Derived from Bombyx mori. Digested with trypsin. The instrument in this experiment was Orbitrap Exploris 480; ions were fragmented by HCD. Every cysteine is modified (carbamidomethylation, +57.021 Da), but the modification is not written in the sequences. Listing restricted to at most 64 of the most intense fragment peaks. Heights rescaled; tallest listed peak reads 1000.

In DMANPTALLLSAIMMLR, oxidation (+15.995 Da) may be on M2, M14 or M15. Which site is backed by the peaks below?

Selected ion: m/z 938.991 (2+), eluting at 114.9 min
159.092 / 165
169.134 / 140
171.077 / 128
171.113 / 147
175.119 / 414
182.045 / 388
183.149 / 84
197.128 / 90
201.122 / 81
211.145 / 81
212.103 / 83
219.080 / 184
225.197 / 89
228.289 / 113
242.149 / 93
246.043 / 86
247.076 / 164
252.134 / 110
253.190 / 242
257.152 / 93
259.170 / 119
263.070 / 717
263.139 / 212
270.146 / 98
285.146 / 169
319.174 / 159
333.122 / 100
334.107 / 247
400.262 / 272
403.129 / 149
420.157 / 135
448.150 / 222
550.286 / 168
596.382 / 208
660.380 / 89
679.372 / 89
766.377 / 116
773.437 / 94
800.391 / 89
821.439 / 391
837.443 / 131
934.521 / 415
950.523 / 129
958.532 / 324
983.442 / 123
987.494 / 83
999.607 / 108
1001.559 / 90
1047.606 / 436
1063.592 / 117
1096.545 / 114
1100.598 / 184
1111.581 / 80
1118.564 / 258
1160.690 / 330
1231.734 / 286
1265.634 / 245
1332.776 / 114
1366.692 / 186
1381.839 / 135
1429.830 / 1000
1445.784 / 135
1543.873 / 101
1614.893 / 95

Putting the modification on M2 matches b2 at 263.070, y9 at 1047.606 and y13 at 1429.830; putting it on M14 does not. Supporting ion data: b2 at 263.070, y9 at 1047.606 and y13 at 1429.830. Fit: M2, not M15. The residue carrying it is M2: DM[Oxidation]ANPTALLLSAIMMLR.

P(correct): 0.99
Peaks accounted for: 1429.830 (y13), 263.070 (b2), 1047.606 (y9), 934.521 (y8), 175.119 (y1), 821.439 (y7), 1160.690 (y10), 1231.734 (y11), 334.107 (b3), 448.150 (b4), 219.080 (int(M[Oxidation]A)), 550.286 (y4), 420.157 (a4), 766.377 (b8-CH4SO), 1332.776 (y12), 252.134 (int(PTA-H2O)), 1543.873 (y14), 333.122 (int(M[Oxidation]AN)), 270.146 (int(PTA)), 212.103 (int(NP)), 201.122 (int(LS))